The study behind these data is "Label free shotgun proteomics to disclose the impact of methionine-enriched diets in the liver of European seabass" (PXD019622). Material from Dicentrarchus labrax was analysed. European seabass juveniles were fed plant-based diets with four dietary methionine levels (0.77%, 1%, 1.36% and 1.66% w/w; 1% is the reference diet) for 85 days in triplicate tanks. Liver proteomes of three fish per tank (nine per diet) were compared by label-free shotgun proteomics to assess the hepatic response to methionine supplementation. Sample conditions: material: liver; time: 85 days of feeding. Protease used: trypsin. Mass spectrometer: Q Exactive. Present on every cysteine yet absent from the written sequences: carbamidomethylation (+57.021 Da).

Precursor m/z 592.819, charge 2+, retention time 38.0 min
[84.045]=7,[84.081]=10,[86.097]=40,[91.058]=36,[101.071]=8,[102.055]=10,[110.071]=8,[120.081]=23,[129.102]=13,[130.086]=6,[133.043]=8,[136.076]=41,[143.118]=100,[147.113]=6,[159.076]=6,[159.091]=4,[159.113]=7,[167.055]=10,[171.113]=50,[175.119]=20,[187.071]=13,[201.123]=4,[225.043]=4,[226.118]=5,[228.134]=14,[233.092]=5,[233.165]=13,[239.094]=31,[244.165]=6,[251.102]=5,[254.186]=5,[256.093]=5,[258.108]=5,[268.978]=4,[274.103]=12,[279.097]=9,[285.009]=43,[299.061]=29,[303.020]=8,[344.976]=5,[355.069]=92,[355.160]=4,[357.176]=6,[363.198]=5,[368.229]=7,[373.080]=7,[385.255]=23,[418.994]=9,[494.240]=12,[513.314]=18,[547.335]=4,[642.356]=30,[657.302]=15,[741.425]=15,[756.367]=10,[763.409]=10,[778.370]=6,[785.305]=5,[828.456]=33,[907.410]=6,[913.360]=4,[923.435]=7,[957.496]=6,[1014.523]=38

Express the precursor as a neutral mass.
Computed: 1183.623 Da. Method: (m/z − 1.00728) × 2.

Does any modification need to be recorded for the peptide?
Modifications to report: none.

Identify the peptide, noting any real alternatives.
AVGESVEQPLR [high]

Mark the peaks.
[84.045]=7 [imm(E-H2O)],[84.081]=10 [?],[86.097]=40 [imm(L/I)],[91.058]=36 [?],[101.071]=8 [imm(Q)],[102.055]=10 [imm(E)],[110.071]=8 [?],[120.081]=23 [?],[129.102]=13 [?],[130.086]=6 [?],[133.043]=8 [?],[136.076]=41 [?],[143.118]=100 [a2],[147.113]=6 [?],[159.076]=6 [?],[159.091]=4 [?],[159.113]=7 [?],[167.055]=10 [?],[171.113]=50 [b2],[175.119]=20 [y1],[187.071]=13 [?],[201.123]=4 [?],[225.043]=4 [?],[226.118]=5 [?],[228.134]=14 [b3],[233.092]=5 [?],[233.165]=13 [?],[239.094]=31 [?],[244.165]=6 [?],[251.102]=5 [?],[254.186]=5 [?],[256.093]=5 [int(GES-H2O)],[258.108]=5 [?],[268.978]=4 [?],[274.103]=12 [int(GES)],[279.097]=9 [?],[285.009]=43 [?],[299.061]=29 [?],[303.020]=8 [?],[344.976]=5 [?],[355.069]=92 [?],[355.160]=4 [int(EQP)],[357.176]=6 [b4],[363.198]=5 [?],[368.229]=7 [y3-NH3],[373.080]=7 [?],[385.255]=23 [y3],[418.994]=9 [?],[494.240]=12 [?],[513.314]=18 [y4],[547.335]=4 [?],[642.356]=30 [y5],[657.302]=15 [?],[741.425]=15 [y6],[756.367]=10 [?],[763.409]=10 [?],[778.370]=6 [?],[785.305]=5 [?],[828.456]=33 [y7],[907.410]=6 [?],[913.360]=4 [?],[923.435]=7 [?],[957.496]=6 [y8],[1014.523]=38 [y9]

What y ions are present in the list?
y1, y3, y4, y5, y6, y7, y8 and y9.